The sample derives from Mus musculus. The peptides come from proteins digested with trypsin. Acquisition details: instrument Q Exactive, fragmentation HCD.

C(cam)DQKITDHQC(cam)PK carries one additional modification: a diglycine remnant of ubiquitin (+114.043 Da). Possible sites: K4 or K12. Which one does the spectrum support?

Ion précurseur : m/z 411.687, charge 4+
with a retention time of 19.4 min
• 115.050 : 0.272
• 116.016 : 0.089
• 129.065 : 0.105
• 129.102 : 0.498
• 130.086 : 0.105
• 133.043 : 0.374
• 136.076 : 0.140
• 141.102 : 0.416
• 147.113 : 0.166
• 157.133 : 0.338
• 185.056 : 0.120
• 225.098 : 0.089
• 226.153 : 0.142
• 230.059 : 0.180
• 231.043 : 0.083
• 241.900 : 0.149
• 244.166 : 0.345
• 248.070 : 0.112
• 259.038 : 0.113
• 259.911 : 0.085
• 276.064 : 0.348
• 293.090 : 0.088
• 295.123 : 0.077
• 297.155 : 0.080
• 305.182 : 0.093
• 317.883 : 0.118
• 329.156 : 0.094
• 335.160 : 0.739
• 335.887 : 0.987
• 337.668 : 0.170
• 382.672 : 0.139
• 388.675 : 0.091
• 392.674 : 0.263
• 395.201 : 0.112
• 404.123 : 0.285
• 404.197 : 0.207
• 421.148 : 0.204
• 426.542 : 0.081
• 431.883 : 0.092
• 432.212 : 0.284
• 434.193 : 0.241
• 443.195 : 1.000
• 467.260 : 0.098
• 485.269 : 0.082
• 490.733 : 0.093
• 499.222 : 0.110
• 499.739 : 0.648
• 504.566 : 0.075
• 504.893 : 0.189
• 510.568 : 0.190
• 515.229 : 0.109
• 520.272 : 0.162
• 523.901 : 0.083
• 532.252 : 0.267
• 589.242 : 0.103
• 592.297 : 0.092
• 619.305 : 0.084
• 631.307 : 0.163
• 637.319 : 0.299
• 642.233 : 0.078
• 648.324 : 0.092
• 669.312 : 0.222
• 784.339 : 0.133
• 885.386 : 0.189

The evidence from y5 2+ at 335.160, y7 2+ at 443.195 and y8 2+ at 499.739 fits K4 and not K12. The site is K4, and the peptide is written C(cam)DQK(gg)ITDHQC(cam)PK.

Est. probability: 0.99
Marked peaks:
y7 2+: 443.20
y5 2+: 335.16
y8 2+: 499.74
y1-H2O: 129.10
a1: 133.04
b2: 276.06
y2: 244.17
b3: 404.12
y4: 532.25
y6 2+: 392.67
y7-H2O 2+: 434.19
y5: 669.31
y3: 404.20
y7: 885.39
y1: 147.11
y2-H2O: 226.15
y6: 784.34
a2: 248.07
y4-NH3: 515.23
y1-NH3: 130.09
y8-H2O 2+: 490.73